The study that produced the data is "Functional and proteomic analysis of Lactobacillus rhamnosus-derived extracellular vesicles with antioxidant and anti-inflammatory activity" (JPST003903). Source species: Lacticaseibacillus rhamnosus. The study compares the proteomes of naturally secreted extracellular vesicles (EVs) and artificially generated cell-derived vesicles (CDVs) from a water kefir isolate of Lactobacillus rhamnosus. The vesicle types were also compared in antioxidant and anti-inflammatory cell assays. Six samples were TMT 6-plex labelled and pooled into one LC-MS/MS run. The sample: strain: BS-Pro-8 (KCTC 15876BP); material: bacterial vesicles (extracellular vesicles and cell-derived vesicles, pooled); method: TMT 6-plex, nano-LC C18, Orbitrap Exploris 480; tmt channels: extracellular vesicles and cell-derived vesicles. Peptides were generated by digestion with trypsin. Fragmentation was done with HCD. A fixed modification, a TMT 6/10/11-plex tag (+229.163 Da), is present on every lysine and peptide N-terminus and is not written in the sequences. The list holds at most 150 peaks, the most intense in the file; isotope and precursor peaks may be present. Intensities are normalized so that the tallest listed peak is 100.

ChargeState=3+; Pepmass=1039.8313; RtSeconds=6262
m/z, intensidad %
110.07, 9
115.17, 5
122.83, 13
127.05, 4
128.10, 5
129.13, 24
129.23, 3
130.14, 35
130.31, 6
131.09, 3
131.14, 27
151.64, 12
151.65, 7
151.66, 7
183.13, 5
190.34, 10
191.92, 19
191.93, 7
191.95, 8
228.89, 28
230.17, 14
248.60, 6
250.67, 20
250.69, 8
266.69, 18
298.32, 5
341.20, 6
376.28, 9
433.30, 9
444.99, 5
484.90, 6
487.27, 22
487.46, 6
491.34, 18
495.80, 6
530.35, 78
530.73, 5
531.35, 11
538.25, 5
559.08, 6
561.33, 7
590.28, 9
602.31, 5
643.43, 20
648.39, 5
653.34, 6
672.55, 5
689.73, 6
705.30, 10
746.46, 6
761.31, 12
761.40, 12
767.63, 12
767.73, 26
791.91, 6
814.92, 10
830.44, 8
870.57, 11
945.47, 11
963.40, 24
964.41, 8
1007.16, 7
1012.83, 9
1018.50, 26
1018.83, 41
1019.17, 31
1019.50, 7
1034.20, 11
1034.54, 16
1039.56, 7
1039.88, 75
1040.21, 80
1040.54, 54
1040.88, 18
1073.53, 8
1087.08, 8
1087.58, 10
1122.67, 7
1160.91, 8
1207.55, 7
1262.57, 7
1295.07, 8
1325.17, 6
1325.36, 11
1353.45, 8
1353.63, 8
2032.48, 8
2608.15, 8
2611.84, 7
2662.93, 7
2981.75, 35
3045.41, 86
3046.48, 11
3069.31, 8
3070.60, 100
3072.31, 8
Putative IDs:
* MNDDGSNPFEAQENAM(ox)HNNLLPGK: 90%
Formula: C125[13C]8H207N35[15N]2O45S2
Monoisotopic mass: 3116.4697 Da
Error: +0.8 ppm
Intensity explained: 28%
Cleavages seen: 10 of 23
Order not fixed by the main ion series: M1-D3, G5-N7, P8-Q12, E13-M16, H17-N18, N19-L20
Matched peaks: [(110.07, "imm H"), (129.13, "tag reporter"), (130.14, "tag reporter"), (131.14, "tag reporter"), (230.17, "whole tag"), (376.28, "y1"), (433.30, "y2"), (530.35, "y3"), (531.35, "y3 isotope"), (561.33, "y8 2+"), (590.28, "b3"), (643.43, "y4"), (705.30, "b4"), (791.91, "y12 2+"), (870.57, "y6"), (963.40, "b7"), (964.41, "b7 isotope"), (1018.50, "precursor-CH4SO 3+"), (1018.83, "precursor-CH4SO 3+ isotope"), (1019.17, "precursor-CH4SO 3+ 2nd isotope"), (1019.50, "precursor-CH4SO 3+ 3rd isotope")]